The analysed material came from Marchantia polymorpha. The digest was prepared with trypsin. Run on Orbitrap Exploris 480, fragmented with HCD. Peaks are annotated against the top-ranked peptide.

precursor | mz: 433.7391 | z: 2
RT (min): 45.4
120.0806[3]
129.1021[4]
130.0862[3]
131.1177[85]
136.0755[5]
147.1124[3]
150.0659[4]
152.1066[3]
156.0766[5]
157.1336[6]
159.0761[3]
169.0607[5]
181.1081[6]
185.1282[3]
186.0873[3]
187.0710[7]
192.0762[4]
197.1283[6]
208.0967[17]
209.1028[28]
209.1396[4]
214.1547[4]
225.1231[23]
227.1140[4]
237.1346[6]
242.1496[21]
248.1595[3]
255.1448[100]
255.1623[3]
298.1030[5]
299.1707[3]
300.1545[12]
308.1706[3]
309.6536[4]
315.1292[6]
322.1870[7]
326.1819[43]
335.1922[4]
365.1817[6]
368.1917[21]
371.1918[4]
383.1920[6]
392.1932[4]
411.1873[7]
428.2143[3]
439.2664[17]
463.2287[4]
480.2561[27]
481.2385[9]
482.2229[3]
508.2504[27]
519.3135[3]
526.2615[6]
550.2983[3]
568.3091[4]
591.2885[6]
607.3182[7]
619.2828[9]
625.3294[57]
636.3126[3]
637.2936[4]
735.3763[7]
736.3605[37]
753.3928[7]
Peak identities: 157.1336 is int(IA-28), 159.0761 is int(GE-28), 169.0607 is int(GE-18), 181.1081 is int(AH-28), 185.1282 is int(IA), 186.0873 is int(QG), 187.0710 is int(GE), 209.1028 is int(AH), 214.1547 is a2, 225.1231 is b2-17, 237.1346 is y2-18, 242.1496 is b2, 255.1448 is y2, 299.1707 is b3, 300.1545 is int(GEI), 308.1706 is y3-18, 315.1292 is int(QGE), 322.1870 is int(IAH), 326.1819 is y3, 368.1917 is y7-18^2, 371.1918 is int(GEIA), 411.1873 is b4-17, 428.2143 is b4, 439.2664 is y4, 550.2983 is y5-18, 568.3091 is y5, 607.3182 is y6-18, 625.3294 is y6, 735.3763 is y7-18, 736.3605 is y7-17, 753.3928 is y7
What it could be:
1. LQGEIAHV, probability 99%
PTMs: none
Chemical formula: C38H63N11O12
Monoisotopic mass: 865.4658 Da
Mass error: -2.4 ppm
Share of listed intensity explained: 62%
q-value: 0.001
Protein: Keratin, type II cytoskeletal 2 epidermal (KRT2, P35908)
Position in protein: 406-413
Precursor neutral mass: 865.464 Da
Termini: one end was not made by the enzyme